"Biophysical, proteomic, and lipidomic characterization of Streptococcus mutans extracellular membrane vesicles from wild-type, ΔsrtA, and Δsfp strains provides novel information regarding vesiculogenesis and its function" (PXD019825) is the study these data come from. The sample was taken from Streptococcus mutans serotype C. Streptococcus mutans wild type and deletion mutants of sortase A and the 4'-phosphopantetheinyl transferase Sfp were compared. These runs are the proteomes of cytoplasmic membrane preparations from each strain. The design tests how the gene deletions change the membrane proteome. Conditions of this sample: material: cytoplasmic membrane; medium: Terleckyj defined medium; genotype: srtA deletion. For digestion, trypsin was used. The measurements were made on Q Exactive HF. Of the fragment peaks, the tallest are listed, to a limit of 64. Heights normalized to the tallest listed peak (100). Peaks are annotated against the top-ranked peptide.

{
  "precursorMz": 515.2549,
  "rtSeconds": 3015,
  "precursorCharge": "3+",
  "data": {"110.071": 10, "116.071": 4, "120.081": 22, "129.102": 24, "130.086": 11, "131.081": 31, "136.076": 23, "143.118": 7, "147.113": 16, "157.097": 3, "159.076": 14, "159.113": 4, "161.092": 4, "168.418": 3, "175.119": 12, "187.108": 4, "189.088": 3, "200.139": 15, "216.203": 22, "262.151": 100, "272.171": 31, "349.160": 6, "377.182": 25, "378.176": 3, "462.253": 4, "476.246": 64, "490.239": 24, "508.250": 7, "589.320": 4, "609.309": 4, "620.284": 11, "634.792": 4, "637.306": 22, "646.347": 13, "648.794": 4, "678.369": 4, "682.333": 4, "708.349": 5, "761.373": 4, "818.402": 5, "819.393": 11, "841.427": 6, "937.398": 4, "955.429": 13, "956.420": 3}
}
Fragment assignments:
* 175.119 = y(1) +R
* 262.151 = y(2) +S
* 377.182 = y(3) +D
* 476.246 = y(4) +V
* 589.320 = y(5) +I
* 646.347 = y(6) +G
* 761.373 = y(7) +D
* 818.402 = y(8) +G
* 508.250 = b(5)
* 955.429 = b(10)
* 490.239 = b(5)-H2O
* 637.306 = b(6)-H2O
* 708.349 = b(7)-H2O
* 937.398 = b(10)-H2O
* 110.071 = imm. H
* 120.081 = imm. F
Assignment: EAGHLFAGDGIVDSR, secure, 99%
Molecular formula: C66H102N20O23
Theoretical neutral mass: 1542.7427 Da
Bonds covered: 9 of 14
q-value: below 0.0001
Protein match: Dienelactone hydrolase family protein (IGS65_000375, A0AAX1K3P4)
Location: 292-306